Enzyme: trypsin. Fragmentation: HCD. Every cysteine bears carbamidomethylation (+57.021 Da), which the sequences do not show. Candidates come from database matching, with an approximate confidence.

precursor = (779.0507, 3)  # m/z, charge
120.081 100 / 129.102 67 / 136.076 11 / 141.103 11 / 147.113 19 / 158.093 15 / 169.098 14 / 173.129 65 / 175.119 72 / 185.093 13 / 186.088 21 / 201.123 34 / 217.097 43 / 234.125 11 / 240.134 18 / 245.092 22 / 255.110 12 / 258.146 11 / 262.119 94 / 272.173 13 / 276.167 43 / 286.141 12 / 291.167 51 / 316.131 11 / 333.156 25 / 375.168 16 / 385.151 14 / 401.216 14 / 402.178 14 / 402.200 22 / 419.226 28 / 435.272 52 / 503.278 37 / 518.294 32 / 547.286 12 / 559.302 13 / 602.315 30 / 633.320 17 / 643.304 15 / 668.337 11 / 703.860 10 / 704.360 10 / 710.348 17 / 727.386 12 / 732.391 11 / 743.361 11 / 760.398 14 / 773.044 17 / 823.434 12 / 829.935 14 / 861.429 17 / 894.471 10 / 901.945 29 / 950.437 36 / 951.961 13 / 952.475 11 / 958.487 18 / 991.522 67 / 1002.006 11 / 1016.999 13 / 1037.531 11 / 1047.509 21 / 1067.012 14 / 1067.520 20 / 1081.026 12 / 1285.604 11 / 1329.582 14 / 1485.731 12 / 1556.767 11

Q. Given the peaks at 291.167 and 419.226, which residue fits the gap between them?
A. The match is glutamine (Q): gap 128.059, residue mass 128.059.

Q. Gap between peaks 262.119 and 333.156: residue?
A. A difference of 71.037 is observed; it matches alanine (A), residue mass 71.037.

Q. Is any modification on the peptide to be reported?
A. The answer is no.

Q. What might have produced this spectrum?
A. FNASIAYDRHLWEVDVQGSK (confident)

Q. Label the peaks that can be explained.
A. 120.081 is immonium F, 129.102 is y1-H2O, 136.076 is immonium Y, 147.113 is y1, 158.093 is internal NA-CO, 173.129 is internal SI-CO, 186.088 is internal NA, 201.123 is internal SI, 234.125 is a2, 245.092 is b2-NH3, 262.119 is b2, 291.167 is y3, 316.131 is b3-NH3, 333.156 is b3, 401.216 is y4-H2O, 402.178 is b4-H2O, 402.200 is y4-NH3, 419.226 is y4, 518.294 is y5, 633.320 is y6, 668.337 is y17+++, 727.386 is y12++, 732.391 is y7, 773.044 is p-H2O+++, 861.429 is y8, 901.945 is y15++, 958.487 is y16++, 1002.006 is y17++, 1037.531 is y18++, 1047.509 is y9